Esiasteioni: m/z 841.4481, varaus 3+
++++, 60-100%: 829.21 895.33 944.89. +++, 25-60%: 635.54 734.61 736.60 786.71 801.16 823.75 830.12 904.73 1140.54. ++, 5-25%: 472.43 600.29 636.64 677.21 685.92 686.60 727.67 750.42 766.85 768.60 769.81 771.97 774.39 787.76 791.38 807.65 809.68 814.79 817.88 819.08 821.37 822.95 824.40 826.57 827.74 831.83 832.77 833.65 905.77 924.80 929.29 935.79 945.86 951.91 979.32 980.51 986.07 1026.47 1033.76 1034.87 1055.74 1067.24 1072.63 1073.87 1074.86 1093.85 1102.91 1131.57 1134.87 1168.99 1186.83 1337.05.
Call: TALGDAASVSSLLTTTEAVVYDLPK - highly likely, 90%
Molecular formula: C111H184N26O40
Monoisotopic mass: 2521.3163 Da
Mass error: +2.4 ppm
Cleavages seen: 9 of 24
Order not fixed by the main ion series: T1-L13, D22-L23, P24-K25
What each peak is: 472.43 (y4), 635.54 (y5), 636.64 (y5 isotope), 734.61 (y6), 736.60 (b16-H2O++), 768.60 (b9-H2O), 833.65 (y7), 895.33 (b19++), 904.73 (y8), 905.77 (y8 isotope), 935.79 (b20-H2O++), 944.89 (b20++), 1026.47 (b21++), 1033.76 (y9), 1055.74 (b12-H2O), 1134.87 (y10), 1140.54 (b23++), 1186.83 (b13)

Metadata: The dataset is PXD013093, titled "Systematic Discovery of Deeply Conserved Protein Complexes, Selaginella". The sample is from Selaginella moellendorffii. Sample details: run type: fraction series; material: green tissue; extract: native protein extract, size exclusion chromatography; fraction: SEC fraction 23. The peptides result from digestion with trypsin. Instrument of acquisition: Orbitrap Fusion Lumos. Fragment tolerance: 0.5 m/z.